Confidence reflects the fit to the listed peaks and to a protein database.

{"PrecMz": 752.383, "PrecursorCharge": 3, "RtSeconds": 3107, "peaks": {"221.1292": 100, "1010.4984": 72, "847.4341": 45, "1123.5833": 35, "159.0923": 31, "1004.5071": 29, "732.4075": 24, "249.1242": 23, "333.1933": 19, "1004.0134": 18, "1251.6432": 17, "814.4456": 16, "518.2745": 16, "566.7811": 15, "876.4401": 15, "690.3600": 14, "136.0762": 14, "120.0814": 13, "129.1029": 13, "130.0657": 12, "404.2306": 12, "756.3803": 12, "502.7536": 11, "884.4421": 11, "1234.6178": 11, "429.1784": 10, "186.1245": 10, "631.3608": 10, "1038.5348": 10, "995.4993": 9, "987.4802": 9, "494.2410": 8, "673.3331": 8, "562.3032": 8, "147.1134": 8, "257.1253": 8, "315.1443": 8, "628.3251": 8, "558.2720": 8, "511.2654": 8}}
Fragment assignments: imm(F) = 120.0814; y1-H2O = 129.1029; imm(Y) = 136.0762; y1 = 147.1134; imm(W) = 159.0923; internal-GK = 186.1245; a2 = 221.1292; b2 = 249.1242; internal-QQ = 257.1253; internal-QW = 315.1443; y2 = 333.1933; y3 = 404.2306; b8-NH3(2+) = 494.2410; b8(2+) = 502.7536; y4 = 518.2745; b9-NH3(2+) = 558.2720; b5 = 562.3032; b9(2+) = 566.7811; y5 = 631.3608; b6-NH3 = 673.3331; b6 = 690.3600; y6 = 732.4075; y7 = 847.4341; b7 = 876.4401; b8-NH3 = 987.4802; y16-NH3(2+) = 995.4993; y16(2+) = 1004.0134; b8 = 1004.5071; y8 = 1010.4984; y9 = 1123.5833; y10-NH3 = 1234.6178; y10 = 1251.6432
Best hit: TFGKQQWQQLYDTLNAWK (0.99)
Modified residues: none | Cleavages seen: 14 of 17 | From protein: Eukaryotic translation initiation factor 3 subunit M (EIF3M, Q7L2H7) | Residues: 341-358 | Measured neutral mass: 2254.127 Da

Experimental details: Sample origin: Homo sapiens. Digest: trypsin. Precursor fragmentation: HCD.